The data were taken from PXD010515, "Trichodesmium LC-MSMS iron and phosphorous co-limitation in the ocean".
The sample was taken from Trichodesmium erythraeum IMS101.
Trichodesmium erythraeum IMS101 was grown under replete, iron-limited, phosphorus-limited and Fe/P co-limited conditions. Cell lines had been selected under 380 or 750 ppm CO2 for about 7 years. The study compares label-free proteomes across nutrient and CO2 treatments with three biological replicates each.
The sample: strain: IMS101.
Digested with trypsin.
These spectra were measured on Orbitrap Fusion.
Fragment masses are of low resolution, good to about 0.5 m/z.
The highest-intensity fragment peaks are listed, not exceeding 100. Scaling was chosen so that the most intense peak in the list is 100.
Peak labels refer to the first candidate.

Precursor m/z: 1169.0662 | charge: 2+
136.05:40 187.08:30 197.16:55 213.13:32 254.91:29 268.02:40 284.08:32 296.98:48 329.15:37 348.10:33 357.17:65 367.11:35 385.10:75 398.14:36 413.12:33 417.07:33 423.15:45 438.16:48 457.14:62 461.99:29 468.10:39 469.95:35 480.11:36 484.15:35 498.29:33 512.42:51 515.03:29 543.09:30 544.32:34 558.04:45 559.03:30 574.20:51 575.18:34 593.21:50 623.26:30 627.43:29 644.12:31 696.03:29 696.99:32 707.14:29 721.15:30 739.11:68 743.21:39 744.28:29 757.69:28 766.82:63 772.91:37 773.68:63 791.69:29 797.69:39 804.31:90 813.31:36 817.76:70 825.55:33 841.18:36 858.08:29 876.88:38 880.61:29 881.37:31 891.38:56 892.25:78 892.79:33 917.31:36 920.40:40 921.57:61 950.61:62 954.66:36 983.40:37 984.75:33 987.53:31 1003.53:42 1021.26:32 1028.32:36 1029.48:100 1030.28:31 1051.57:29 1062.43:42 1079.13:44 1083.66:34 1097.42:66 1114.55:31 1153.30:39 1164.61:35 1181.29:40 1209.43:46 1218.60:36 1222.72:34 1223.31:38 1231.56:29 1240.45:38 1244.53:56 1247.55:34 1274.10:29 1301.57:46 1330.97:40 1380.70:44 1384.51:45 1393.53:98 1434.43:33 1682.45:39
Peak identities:
- 423.15: y3 +EFK
- 480.11: y4 +G
- 593.21: y5 +L
- 707.14: y6 +N
- 804.31: y7 +P
- 891.38: y8 +S
- 1240.45: y11 +SFD
- 197.16: b2 +VP
- 284.08: b3 +S
- 385.10: b4 +T
- 484.15: b5 +V
- 1097.42: b11
- 367.11: b4-H2O
Proposed peptides:
#1 VPSTVLADNAESFDSPNLGEFK: 99%
Mods: none
Molecular formula: C103H157N25O37
Monoisotopic mass: 2336.1172 Da
Intensity explained: 15%
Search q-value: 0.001
Protein: Nitrogenase molybdenum-iron protein beta chain (nifK, O84930)
Position in protein: 245-266
Order taken from the database: V1-P2, L6-E11, S12-D14, E20-K22